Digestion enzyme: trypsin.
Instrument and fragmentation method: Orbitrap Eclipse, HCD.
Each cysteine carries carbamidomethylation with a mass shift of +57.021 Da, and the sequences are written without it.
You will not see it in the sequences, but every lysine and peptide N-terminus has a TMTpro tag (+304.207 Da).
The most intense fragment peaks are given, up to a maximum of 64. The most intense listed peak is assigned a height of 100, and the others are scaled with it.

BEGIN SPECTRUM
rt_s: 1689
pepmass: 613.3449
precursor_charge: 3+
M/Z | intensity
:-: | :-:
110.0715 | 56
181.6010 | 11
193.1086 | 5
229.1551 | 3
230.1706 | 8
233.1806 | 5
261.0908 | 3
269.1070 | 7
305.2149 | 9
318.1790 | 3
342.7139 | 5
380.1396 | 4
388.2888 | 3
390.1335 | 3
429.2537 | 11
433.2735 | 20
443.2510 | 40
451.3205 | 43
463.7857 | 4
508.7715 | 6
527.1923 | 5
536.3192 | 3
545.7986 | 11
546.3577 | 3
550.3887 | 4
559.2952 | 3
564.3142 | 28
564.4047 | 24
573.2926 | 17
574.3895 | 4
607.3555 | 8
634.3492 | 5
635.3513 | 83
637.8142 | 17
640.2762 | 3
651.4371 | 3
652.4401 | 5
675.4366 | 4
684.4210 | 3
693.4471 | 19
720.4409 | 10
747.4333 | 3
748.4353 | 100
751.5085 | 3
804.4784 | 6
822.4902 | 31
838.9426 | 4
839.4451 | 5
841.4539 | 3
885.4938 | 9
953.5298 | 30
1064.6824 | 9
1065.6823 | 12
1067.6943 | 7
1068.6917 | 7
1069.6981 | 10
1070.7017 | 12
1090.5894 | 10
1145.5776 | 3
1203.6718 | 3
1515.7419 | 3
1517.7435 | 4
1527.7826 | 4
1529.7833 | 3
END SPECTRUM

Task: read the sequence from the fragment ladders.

The 3+ precursor at m/z 613.3449 corresponds to a neutral mass of 1837.013 Da.

Series: y; read from: C-terminus; start: water plus a proton (19.018):
y1 451.3205: +432.3027 = K(+304.21)
y2 564.4047: +113.0842 = L/I
y3 693.4471: +129.0424 = E
y4 822.4902: +129.0431 = E
y5 953.5298: +131.0396 = M
y6 1090.5894: +137.0596 = H
y7 1203.6718: +113.0824 = L/I
End of the y ladder to MH+: 634.35 = a stretch that the mass alone does not identify

Here is the b series, read from the N-terminus and starting from a proton (1.007):
b1 433.2735: +432.2662 = Q with the terminal +304.21
b2 564.3142: +131.0407 = M
b3 635.3513: +71.0371 = A
b4 748.4353: +113.0840 = L/I
b5 885.4938: +137.0585 = H
b7 1145.5776: +260.0838 = possibly E + M (order not shown)
What is left from the last b ion to MH+ less water: 674.43 = a stretch that the mass alone does not identify

Answer: the peptide is QMAIHMEELK, with calculated mass 1837.009 Da. Telling L from I takes more than these masses.

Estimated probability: 99%
Annotated peaks: imm H = 110.0715, internal ME = 261.0908, internal HM = 269.1070, cleaved tag = 305.2149, internal MEE = 390.1335, b1 = 433.2735, b5++ = 443.2510, y1 = 451.3205, b6++ = 508.7715, internal HMEE = 527.1923, a2 = 536.3192, y6++ = 545.7986, b2 = 564.3142, y2 = 564.4047, b7++ = 573.2926, a3 = 607.3555, b3 = 635.3513, b8++ = 637.8142, y3-H2O = 675.4366, y3 = 693.4471, a4 = 720.4409, b4 = 748.4353, y4-H2O = 804.4784, y4 = 822.4902, b5 = 885.4938, y5 = 953.5298, y6 = 1090.5894, b7 = 1145.5776, y7 = 1203.6718